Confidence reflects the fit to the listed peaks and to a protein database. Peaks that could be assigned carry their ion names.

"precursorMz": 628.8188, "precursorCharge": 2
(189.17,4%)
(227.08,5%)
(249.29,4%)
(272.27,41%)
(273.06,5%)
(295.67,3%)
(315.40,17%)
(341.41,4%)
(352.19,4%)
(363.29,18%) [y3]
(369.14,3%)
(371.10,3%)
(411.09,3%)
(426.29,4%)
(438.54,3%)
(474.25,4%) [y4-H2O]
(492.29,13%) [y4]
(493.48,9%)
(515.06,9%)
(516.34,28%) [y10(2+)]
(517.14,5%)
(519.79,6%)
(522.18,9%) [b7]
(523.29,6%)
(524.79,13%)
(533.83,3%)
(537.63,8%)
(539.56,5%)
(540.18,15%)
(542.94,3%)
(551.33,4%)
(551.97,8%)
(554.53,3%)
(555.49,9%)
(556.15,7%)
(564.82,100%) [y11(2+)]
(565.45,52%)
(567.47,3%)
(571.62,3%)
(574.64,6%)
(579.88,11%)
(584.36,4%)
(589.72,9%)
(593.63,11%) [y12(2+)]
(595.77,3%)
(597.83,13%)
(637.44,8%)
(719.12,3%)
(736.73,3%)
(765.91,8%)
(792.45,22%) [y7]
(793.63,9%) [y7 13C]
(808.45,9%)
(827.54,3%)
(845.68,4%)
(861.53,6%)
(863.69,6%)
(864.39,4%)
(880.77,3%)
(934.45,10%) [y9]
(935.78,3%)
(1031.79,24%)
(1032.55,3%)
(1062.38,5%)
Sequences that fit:
1. AGPPAAGKDETSR: 0.99
Modifications: none; Elemental formula: C51H85N17O20; Mass error: +5.9 ppm; Share of listed intensity explained: 35%; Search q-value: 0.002; From protein: Chondroitin sulfate proteoglycan 5 (CSPG5, Q0VCM1); Precursor neutral mass: 1255.623 Da

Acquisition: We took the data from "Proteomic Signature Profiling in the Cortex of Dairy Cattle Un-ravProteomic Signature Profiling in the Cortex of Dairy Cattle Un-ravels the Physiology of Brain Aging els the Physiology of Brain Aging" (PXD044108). Origin (species): Bos taurus. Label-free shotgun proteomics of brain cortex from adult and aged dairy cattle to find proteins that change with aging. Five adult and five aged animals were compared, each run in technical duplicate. The sample: material: brain cortex; health: healthy; treatment: adult (7-12 years). Enzyme: trypsin. Spectra were recorded on LTQ Orbitrap using CID fragmentation. Low-resolution MS/MS; allow 0.5 m/z on fragment masses.